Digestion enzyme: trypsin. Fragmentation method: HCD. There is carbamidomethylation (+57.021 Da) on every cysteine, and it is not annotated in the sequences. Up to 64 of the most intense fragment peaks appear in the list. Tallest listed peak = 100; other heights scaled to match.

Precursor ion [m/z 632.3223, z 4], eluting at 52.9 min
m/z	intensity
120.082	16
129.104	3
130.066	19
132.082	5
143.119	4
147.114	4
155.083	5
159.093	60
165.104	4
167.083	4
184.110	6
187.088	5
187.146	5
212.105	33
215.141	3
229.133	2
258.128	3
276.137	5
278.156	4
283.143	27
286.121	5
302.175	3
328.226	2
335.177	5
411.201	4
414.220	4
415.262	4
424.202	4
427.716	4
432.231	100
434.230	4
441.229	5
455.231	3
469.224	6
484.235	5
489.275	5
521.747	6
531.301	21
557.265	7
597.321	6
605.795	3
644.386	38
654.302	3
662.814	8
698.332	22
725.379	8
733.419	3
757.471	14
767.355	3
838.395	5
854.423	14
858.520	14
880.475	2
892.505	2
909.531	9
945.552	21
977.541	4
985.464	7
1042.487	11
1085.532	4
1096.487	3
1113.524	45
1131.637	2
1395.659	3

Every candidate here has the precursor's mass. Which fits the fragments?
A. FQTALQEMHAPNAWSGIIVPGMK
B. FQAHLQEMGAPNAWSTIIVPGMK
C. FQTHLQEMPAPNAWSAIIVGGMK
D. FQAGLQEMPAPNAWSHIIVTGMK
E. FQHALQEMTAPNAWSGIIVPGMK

Chosen: B (FQAHLQEMGAPNAWSTIIVPGMK). The b and y ion matches total 8 for A, 25 for B, 5 for C, 4 for D and 14 for E.

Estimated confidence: high
Explained peaks: imm(F) (120.082) | y1-H2O (129.104) | y1 (147.114) | PG internal (155.083) | imm(W) (159.093) | PN-CO internal (184.110) | TI-CO internal (187.146) | PN internal (212.105) | TI internal (215.141) | b2-H2O (258.128) | b2 (276.137) | y2 (278.156) | APN internal (283.143) | STI internal (302.175) | TII internal (328.226) | y3 (335.177) | y4-H2O (414.220) | STII internal (415.262) | b7++ (427.716) | y4 (432.231) | PNAW internal (469.224) | b4 (484.235) | b9++ (521.747) | y5 (531.301) | b10++ (557.265) | b5 (597.321) | b11++ (605.795) | y6 (644.386) | b12-NH3++ (654.302) | b12++ (662.814) | b13++ (698.332) | b6 (725.379) | y7 (757.471) | b7 (854.423) | y8 (858.520) | y9 (945.552) | b8 (985.464) | b9 (1042.487) | a10 (1085.532) | b10 (1113.524) | y10 (1131.637) | b13 (1395.659)